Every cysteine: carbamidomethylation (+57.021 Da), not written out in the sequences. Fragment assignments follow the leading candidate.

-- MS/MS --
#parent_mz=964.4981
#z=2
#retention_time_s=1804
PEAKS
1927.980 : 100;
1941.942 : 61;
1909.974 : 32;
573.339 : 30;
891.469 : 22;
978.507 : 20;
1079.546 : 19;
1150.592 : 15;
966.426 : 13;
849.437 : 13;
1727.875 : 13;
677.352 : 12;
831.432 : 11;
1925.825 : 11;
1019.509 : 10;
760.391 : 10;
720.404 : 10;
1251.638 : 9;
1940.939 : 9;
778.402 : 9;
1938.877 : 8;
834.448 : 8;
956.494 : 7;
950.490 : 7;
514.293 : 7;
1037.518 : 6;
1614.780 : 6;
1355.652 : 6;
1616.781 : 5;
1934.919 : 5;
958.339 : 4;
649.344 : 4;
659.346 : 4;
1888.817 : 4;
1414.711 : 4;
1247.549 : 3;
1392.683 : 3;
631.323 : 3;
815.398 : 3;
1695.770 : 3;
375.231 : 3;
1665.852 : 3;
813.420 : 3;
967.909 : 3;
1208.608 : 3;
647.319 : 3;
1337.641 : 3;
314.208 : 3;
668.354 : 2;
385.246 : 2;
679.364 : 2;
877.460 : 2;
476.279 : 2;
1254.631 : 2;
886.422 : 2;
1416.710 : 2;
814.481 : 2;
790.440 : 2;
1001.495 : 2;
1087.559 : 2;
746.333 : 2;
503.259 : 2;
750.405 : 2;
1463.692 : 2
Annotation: b3 = 314.208, y3 = 375.231, b4 = 385.246, y4 = 476.279, b5 = 514.293, y5 = 573.339, b6-18 = 659.346, b6 = 677.352, y6 = 720.404, a7 = 750.405, b7-18 = 760.391, b7 = 778.402, b8-18 = 831.432, y7 = 834.448, b8 = 849.437, y8 = 891.469, b9 = 950.490, y9 = 978.507, b10-18 = 1019.509, b10 = 1037.518, y10 = 1079.546, y11 = 1150.592, y12 = 1251.638, b13-18 = 1337.641, b13 = 1355.652, y13 = 1414.711, y15 = 1614.780, y16 = 1727.875, parent = 1927.980
Best hit: TVLAEYTATSGNFPTVTR (prob. 0.99)
Molecular formula: C85H134N22O29
Calculated monoisotopic mass: 1926.9687 Da
Bonds covered: 14 of 17
Protein's organism: Phytophthora nicotianae
Measured neutral mass: 1926.982 Da

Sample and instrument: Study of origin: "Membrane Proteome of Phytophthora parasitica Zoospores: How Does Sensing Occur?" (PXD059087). The sample analysed here came from Phytophthora nicotianae. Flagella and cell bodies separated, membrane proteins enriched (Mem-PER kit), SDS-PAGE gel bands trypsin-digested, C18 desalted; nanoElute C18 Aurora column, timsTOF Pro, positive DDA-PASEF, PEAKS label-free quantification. Peptides were generated by digestion with trypsin. Spectra were acquired on timsTOF Pro.